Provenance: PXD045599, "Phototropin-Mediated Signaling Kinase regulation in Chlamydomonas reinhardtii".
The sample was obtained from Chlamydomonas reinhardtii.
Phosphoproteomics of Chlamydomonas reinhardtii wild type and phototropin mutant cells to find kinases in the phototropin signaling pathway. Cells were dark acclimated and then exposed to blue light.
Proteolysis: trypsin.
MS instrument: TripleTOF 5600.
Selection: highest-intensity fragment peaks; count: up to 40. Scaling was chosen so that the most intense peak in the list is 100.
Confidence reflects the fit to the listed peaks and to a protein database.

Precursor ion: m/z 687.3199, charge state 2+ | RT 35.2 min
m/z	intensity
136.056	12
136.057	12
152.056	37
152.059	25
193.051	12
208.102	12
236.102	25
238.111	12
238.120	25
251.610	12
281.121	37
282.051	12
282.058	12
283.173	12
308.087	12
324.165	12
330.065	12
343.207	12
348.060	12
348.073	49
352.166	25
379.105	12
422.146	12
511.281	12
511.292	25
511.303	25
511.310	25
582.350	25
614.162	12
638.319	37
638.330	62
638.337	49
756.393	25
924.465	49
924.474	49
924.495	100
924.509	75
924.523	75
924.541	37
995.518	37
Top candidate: NS(+79.97)PAPASSAPAPAR 75%
Neutral mass: 1372.625 Da
Interpreted peaks: b3-98 at 281.12, b2 at 282.05, y3 at 343.21, b4-98 at 352.17, b3 at 379.11, y5 at 511.30, y6 at 582.35, precursor-98^2 at 638.33, y8 at 756.39, y10 at 924.50, y11 at 995.52